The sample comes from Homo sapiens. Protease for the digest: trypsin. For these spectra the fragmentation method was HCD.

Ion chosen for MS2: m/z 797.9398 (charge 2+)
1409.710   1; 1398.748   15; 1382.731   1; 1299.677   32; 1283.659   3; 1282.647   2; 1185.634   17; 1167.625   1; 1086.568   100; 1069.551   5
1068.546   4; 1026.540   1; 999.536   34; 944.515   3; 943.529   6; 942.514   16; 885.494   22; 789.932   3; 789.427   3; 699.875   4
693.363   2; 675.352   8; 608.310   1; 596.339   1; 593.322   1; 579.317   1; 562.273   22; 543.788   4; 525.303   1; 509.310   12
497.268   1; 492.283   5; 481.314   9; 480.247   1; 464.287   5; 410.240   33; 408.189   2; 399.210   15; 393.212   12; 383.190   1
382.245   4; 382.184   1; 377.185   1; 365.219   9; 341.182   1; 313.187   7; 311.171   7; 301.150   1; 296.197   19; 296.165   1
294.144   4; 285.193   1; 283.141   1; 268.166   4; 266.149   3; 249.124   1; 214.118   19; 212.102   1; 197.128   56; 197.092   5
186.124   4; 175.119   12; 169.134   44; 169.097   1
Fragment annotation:
175.119,y1 +R
399.210,y3 +SH
562.273,y4 +Y
675.352,y5 +L
885.494,y7 +PL
942.514,y8 +G
999.536,y9 +G
1086.568,y10 +S
543.788,y10++
1185.634,y11 +V
593.322,y11++
1299.677,y12 +N
1398.748,y13 +V
699.875,y13++
197.128,b2 +PV
296.197,b3 +V
410.240,b4 +N
509.310,b5 +V
596.339,b6 +S
382.184,y3-NH3
1069.551,y10-NH3
1167.625,y11-H2O
1282.647,y12-NH3
393.212,b4-NH3
492.283,b5-NH3
579.317,b6-NH3
693.363,b8-NH3
169.134,a2
382.245,a4
481.314,a5
789.427,prec-NH3++
186.124,internal VN-CO
212.102,internal GGP
214.118,internal VN
268.166,internal GPL
283.141,internal NVS-H2O
301.150,internal NVS
313.187,internal VVN
789.932,prec-NH3++ isotope
1283.659,y12-NH3 isotope
Peptide: PVVNVSGGPLLYSHR
Conf.: confident
Mods: none; Calculated monoisotopic mass: 1593.8627 Da; Matched intensity: 90%; Bond coverage: 11 of 14; Taxon: Homo sapiens; Residues whose order the peaks leave open: P1-V2, P9-L10, S13-H14